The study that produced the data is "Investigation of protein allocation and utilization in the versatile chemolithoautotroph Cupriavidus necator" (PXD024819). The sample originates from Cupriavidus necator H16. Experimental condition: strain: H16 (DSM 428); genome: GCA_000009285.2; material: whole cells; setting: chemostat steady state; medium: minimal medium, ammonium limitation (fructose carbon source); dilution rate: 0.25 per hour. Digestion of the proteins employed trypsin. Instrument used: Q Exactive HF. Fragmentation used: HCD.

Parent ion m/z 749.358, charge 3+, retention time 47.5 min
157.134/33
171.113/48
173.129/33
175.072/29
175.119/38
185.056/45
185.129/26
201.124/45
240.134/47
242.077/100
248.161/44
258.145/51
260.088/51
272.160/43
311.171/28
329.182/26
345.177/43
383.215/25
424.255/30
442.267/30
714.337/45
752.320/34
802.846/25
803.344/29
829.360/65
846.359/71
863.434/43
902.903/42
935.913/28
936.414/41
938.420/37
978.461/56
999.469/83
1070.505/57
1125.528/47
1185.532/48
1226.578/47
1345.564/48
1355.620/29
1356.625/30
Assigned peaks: 157.134: int(LA-CO), 171.113: b2, 173.129: int(IS-CO), 175.119: y1, 185.129: int(LA), 201.124: int(IS), 240.134: b3-H2O, 258.145: b3, 272.160: int(SLA), 383.215: y3, 424.255: b5-H2O, 442.267: b5, 714.337: y6, 752.320: y14++, 802.846: y15++, 803.344: y15++ iso1, 829.360: y7, 846.359: y16++, 902.903: y17++, 938.420: y18++, 999.469: y9, 1070.505: y10, 1185.532: y11, 1345.564: y12
Sequences that fit: {"GISLAISTSAC[Carbamidomethyl]DAGLDAMEHAR": "high, 99%"}
Modifications: carbamidomethylation on C11
Calculated monoisotopic mass: 2245.0467 Da
Matched intensity: 60%
Bonds covered: 15 of 21
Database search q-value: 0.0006
From protein: 2-Keto-3-deoxygluconate kinase (kdgK, Q0K1X2)
Position in protein: 130-151
Measured neutral mass: 2245.052 Da
Stretches of unproven order: G1-I2, S9-A10, G14-L15, A17-E19, H20-A21